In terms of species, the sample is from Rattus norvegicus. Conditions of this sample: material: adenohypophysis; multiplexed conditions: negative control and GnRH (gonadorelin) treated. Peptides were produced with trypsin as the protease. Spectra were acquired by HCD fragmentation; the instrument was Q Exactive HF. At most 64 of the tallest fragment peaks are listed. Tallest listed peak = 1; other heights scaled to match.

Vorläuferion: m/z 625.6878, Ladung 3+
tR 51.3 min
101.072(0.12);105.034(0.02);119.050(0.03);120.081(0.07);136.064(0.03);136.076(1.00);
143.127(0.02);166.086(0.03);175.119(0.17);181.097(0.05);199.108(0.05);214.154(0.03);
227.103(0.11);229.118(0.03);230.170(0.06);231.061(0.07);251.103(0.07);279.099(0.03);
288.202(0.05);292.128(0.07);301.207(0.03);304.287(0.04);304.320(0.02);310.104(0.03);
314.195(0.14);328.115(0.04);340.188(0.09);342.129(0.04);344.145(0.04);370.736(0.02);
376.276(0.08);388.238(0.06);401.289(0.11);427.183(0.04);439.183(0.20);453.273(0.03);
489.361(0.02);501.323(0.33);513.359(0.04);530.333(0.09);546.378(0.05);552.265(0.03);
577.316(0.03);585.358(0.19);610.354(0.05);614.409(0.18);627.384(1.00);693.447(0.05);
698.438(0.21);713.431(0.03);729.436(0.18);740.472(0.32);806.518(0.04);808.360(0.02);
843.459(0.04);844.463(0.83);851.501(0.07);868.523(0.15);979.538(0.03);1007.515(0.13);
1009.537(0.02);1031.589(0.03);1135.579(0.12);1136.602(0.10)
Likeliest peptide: [+229.1629]-ASLLDDYQLPEILR
Certainty: confident, 99%
PTMs: a TMT 6/10/11-plex tag on the N-terminus | Molecular formula: C82[13C]4H140N19[15N]O26 | Precursor error: +3.4 ppm | Intensity explained: 78% | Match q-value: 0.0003
Peak identities:
101.072(0.12) "Imm-Q";105.034(0.02) "unknown";119.050(0.03) "unknown";120.081(0.07) "unknown";136.064(0.03) "unknown";136.076(1.00) "Imm-Y";
143.127(0.02) "unknown";166.086(0.03) "unknown";175.119(0.17) "y1";181.097(0.05) "unknown";199.108(0.05) "internal-PE-CO";214.154(0.03) "unknown";
227.103(0.11) "internal-PE";229.118(0.03) "internal-LD";230.170(0.06) "whole tag";231.061(0.07) "internal-DD";251.103(0.07) "internal-DY-CO";279.099(0.03) "internal-DY";
288.202(0.05) "y2";292.128(0.07) "internal-YQ";301.207(0.03) "b1";304.287(0.04) "unknown";304.320(0.02) "unknown";310.104(0.03) "unknown";
314.195(0.14) "y5^2+";328.115(0.04) "unknown";340.188(0.09) "internal-LPE";342.129(0.04) "unknown";344.145(0.04) "internal-LDD";370.736(0.02) "y6^2+";
376.276(0.08) "unknown";388.238(0.06) "b2";401.289(0.11) "y3";427.183(0.04) "unknown";439.183(0.20) "unknown";453.273(0.03) "internal-LPEI";
489.361(0.02) "unknown";501.323(0.33) "b3";513.359(0.04) "unknown";530.333(0.09) "y4";546.378(0.05) "unknown";552.265(0.03) "unknown";
577.316(0.03) "unknown";585.358(0.19) "unknown";610.354(0.05) "y5-NH3";614.409(0.18) "b4";627.384(1.00) "y5";693.447(0.05) "unknown";
698.438(0.21) "unknown";713.431(0.03) "unknown";729.436(0.18) "b5";740.472(0.32) "y6";806.518(0.04) "unknown";808.360(0.02) "unknown";
843.459(0.04) "unknown";844.463(0.83) "b6";851.501(0.07) "y7-NH3";868.523(0.15) "y7";979.538(0.03) "unknown";1007.515(0.13) "b7";
1009.537(0.02) "unknown";1031.589(0.03) "y8";1135.579(0.12) "b8";1136.602(0.10) "unknown"